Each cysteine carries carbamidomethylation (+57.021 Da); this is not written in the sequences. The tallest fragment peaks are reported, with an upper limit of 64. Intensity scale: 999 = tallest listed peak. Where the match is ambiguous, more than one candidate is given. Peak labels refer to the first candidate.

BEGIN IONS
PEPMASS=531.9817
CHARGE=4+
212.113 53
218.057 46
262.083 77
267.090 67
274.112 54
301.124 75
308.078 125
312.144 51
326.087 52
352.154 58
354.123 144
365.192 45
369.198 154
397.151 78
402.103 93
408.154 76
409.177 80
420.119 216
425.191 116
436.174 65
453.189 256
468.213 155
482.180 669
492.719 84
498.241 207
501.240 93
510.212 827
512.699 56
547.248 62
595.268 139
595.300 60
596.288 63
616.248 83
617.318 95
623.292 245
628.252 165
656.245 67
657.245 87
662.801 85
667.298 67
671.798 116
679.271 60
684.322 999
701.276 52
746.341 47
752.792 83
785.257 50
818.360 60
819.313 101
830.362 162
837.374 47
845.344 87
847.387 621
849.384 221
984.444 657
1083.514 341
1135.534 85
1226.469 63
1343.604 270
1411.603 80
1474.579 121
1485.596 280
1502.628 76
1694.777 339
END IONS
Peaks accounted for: y3 +HGR at 369.198, y4 +E at 498.241, y5 +W at 684.322, y6 +Y at 847.387, y7 +H at 984.444, y7²⁺ at 492.719, y8 +V at 1083.514, y11²⁺ +GSD at 671.798, y12 +C at 1502.628, b3 +M(+15.99)HS(-18.01) at 354.123, b4 +V at 453.189, b5 +G at 510.212, b6 +I at 623.292, y5-NH3 at 667.298, y6-NH3 at 830.362, y11-H2O²⁺ at 662.801, y12-NH3 at 1485.596, b2-H2O at 267.090, b10-H2O²⁺ at 512.699, a6 at 595.300, internal CGSD at 420.119, internal HYWE at 616.248
Proposed sequence: M(+15.99)HS(-18.01)VGICGSDVHYWEHGR
Assignment confidence: more likely than not
Neutral mass: 2123.898 Da

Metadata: The sample analysed here came from Mus musculus. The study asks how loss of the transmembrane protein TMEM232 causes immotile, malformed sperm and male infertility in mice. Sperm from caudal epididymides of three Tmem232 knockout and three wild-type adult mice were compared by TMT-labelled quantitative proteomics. Sample conditions: material: sperm from caudal epididymis; time: 8 weeks old; multiplexed genotypes: Tmem232 knockout and wild type. Enzymatic digestion was performed using trypsin. Which instrument? timsTOF Pro. Multiply charged fragments may be listed at their singly charged m/z, since the data were charge-deconvoluted.